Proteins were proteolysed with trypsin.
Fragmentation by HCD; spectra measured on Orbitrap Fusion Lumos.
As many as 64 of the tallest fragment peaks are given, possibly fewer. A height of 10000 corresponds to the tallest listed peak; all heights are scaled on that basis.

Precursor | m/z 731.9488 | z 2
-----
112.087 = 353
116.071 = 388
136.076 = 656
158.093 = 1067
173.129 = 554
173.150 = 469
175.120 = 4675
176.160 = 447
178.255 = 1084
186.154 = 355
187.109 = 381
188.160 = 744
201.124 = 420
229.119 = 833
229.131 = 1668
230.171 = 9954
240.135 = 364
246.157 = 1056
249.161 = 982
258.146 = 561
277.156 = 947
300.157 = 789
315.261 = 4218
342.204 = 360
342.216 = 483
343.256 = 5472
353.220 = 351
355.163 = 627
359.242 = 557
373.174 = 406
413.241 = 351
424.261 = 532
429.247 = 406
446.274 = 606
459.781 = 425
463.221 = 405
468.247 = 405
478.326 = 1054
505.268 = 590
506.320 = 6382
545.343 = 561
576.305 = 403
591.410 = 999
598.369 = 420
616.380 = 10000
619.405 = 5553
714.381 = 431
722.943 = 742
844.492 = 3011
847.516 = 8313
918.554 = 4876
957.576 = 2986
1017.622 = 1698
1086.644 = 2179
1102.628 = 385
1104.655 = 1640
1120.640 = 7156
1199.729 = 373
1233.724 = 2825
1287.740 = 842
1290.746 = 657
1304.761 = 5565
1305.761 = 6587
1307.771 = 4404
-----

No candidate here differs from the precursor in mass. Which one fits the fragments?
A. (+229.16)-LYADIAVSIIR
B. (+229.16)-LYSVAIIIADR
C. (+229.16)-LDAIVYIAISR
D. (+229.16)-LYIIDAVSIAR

D; (+229.16)-LYIIDAVSIAR. Totals of matched b and y ions: 5 for A, 5 for B, 5 for C and 16 for D.

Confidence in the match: 99%
Matched peaks: Imm-R-17 = 112.087; Imm-Y = 136.076; y_1-17 = 158.093; internal-SI-28 = 173.129; y_1 = 175.120; internal-VS = 187.109; internal-SI = 201.124; internal-ID = 229.119; y_2-17 = 229.131; tag ion = 230.171; internal-AVS-18 = 240.135; y_2 = 246.157; internal-YI-28 = 249.161; internal-AVS = 258.146; internal-YI = 277.156; internal-IDA = 300.157; a_1 = 315.261; internal-IID = 342.204; y_3-17 = 342.216; b_1 = 343.256; y_3 = 359.242; internal-DAVS = 373.174; internal-IIDA = 413.241; y_4-17 = 429.247; y_4 = 446.274; a_2 = 478.326; internal-YIID = 505.268; b_2 = 506.320; y_5 = 545.343; a_3 = 591.410; y_6-18 = 598.369; y_6 = 616.380; b_3 = 619.405; y_7-17 = 714.381; p-18^2 = 722.943; y_8 = 844.492; b_5 = 847.516; b_6 = 918.554; y_9 = 957.576; b_7 = 1017.622; b_8-18 = 1086.644; y_10-18 = 1102.628; b_8 = 1104.655; y_10 = 1120.640; b_9-18 = 1199.729